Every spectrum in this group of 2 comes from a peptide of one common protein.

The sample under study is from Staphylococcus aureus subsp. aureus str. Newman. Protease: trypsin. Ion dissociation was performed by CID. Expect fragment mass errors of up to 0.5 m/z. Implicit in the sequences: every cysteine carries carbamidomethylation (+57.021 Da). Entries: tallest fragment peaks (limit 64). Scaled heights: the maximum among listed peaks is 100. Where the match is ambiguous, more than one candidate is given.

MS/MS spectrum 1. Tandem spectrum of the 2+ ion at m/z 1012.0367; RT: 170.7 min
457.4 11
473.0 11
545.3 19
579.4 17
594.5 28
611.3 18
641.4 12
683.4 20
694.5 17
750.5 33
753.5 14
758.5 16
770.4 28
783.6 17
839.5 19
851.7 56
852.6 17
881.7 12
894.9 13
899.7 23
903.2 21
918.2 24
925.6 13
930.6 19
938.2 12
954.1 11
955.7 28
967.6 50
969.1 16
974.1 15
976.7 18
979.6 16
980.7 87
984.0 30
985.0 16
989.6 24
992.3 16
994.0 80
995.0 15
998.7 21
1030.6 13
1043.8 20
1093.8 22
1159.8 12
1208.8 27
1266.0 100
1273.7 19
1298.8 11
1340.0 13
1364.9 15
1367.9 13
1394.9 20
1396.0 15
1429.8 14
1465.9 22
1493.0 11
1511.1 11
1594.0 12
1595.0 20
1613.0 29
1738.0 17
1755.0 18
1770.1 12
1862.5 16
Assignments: 594.5 = y5; 611.3 = b6-H2O; 750.5 = y7; 758.5 = b7; 851.7 = y8; 852.6 = y8 iso1; 930.6 = b9; 980.7 = y9; 1093.8 = y10; 1208.8 = y11; 1266.0 = y12; 1273.7 = b12; 1394.9 = y13; 1396.0 = y13 iso1; 1429.8 = b14; 1465.9 = y14; 1595.0 = y15; 1738.0 = b17-H2O
Assignment: VSEIEAEGDIETGVNIVLK[+8.0142], 99%

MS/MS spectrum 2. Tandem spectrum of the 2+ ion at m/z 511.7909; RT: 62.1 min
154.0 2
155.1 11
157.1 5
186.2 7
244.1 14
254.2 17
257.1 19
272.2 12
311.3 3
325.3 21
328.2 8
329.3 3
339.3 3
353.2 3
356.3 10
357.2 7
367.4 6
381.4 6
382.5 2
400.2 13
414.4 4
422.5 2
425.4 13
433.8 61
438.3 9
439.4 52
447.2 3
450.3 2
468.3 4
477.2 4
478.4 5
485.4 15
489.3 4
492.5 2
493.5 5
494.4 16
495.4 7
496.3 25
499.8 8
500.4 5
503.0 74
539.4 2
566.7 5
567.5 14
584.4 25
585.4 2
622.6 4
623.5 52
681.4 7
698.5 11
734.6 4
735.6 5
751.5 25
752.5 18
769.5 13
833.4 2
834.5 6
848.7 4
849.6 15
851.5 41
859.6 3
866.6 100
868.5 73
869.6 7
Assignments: 155.1 = y1; 157.1 = b2; 244.1 = a3; 254.2 = y2 or b3-H2O; 272.2 = b3; 325.3 = y3; 400.2 = b4; 433.8 = y8^2; 439.4 = y4; 485.4 = a5; 493.5 = y5-NH3; 496.3 = b5-NH3; 503.0 = parent-H2O^2; 584.4 = b6; 585.4 = b6 iso1; 623.5 = y6; 681.4 = b7-NH3; 698.5 = b7; 734.6 = y7-NH3; 751.5 = y7; 769.5 = b8; 849.6 = y8-NH3; 851.5 = b9-NH3; 866.6 = y8; 868.5 = b9; 869.6 = b9 iso1
Assignment: GVDQLANAVK[+8.0142], 99%

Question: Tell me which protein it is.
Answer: Chaperonin GroEL (groEL, A6QIM7).

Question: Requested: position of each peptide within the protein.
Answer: GVDQLANAVK (18-27), VSEIEAEGDIETGVNIVLK (424-442).

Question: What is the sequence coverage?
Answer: 29 of 538 residues, which is 5%.